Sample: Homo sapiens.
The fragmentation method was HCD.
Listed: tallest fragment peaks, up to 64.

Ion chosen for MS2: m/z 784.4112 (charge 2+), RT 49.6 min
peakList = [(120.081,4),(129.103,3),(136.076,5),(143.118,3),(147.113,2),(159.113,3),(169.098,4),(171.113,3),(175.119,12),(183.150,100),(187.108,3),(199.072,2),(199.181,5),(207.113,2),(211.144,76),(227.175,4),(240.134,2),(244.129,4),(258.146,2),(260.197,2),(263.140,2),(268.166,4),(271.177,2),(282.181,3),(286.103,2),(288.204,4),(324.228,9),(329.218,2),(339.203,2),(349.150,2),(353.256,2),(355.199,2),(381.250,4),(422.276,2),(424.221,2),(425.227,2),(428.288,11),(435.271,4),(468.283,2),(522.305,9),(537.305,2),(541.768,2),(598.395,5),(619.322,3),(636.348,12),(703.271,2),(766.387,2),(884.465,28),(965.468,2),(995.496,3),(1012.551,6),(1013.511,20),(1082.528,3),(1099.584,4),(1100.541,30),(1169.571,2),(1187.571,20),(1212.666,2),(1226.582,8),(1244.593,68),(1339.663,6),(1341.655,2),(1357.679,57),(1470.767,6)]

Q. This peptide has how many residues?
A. Residue count: 14.

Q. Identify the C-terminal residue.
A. R (arginine).

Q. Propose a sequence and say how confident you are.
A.
- PLLGSSETFNSFLR (very high)

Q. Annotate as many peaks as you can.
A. 175.12: y1, 288.20: y2, 435.27: y3, 522.31: y4, 636.35: y5, 884.47: y7, 1013.51: y8, 1100.54: y9, 1187.57: y10, 1244.59: y11, 1357.68: y12, 1470.77: y13, 211.14: b2, 324.23: b3, 381.25: b4, 468.28: b5, 271.18: y2-NH3, 619.32: y5-NH3, 766.39: y6-NH3, 995.50: y8-H2O, 1082.53: y9-H2O, 541.77: y9-H2O 2+, 1169.57: y10-H2O, 1226.58: y11-H2O, 1339.66: y12-H2O, 537.31: b6-H2O, 183.15: a2, 353.26: a4, 143.12: LG-CO internal, 171.11: LG internal, 199.18: LL-CO internal, 227.18: LL internal, 240.13: LGS-H2O internal, 258.15: LGS internal, 349.15: FNS internal, 120.08: imm(F)

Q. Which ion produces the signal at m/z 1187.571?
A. m/z 1187.571 is y10: the last 10 residues (SSETFNSFLR), charge 1+.

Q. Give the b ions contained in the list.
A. b2, b3, b4 and b5.

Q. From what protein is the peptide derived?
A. Sorting nexin-17 (SNX17, Q15036), residues 90 to 103.